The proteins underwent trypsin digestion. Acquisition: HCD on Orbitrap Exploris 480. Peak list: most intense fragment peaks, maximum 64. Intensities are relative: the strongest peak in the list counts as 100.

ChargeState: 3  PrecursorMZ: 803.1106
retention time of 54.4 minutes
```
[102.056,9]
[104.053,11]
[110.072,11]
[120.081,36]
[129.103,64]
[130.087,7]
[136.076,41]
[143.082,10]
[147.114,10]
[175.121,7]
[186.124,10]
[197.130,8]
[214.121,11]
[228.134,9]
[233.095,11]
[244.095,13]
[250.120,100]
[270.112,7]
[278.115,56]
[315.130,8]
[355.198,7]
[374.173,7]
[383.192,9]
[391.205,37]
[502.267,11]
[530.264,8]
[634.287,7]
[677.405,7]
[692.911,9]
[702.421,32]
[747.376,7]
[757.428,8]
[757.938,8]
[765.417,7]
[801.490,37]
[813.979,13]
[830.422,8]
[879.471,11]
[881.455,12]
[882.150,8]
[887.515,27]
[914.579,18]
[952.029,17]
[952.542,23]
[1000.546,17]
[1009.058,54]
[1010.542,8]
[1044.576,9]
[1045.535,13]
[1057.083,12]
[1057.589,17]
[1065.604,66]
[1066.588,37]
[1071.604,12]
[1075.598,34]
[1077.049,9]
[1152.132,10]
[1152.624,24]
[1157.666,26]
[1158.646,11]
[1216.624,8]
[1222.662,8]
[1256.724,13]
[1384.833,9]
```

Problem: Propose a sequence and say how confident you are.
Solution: NYLNEFLEKVNEIVGEQLKK 0.90

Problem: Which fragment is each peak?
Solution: 250.12 is a2, 1065.60 is y18^2, 129.10 is y1-H2O, 278.12 is b2, 1009.06 is y17^2, 136.08 is immonium Y, 801.49 is y7, 391.21 is b3, 120.08 is immonium F, 702.42 is y6, 887.52 is y15^2, 1157.67 is y10, 914.58 is y8, 1057.59 is y18-NH3^2 isotope, 1000.55 is y17-NH3^2, 952.03 is y16^2, 813.98 is y14^2, 1256.72 is y11, 244.10 is int. NE, 1057.08 is y18-NH3^2, 214.12 is int. VN, 147.11 is y1, 186.12 is int. VN-CO, 102.06 is immonium E, 692.91 is y12^2, 1384.83 is y12, 228.13 is int. LN, 757.43 is y13^2, 315.13 is int. GEQ, 634.29 is b5, 747.38 is b12^2, 374.17 is b3-NH3, 130.09 is y1-NH3

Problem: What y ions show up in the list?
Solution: y1, y6, y7, y8, y10, y11, y12, y13, y14, y15, y16, y17 and y18.

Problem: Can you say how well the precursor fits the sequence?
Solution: Theoretical m/z = 803.1004, thus error = +12.7 ppm.

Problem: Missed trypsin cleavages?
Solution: The enzyme failed to cut after K9 and K19, giving a count of 2.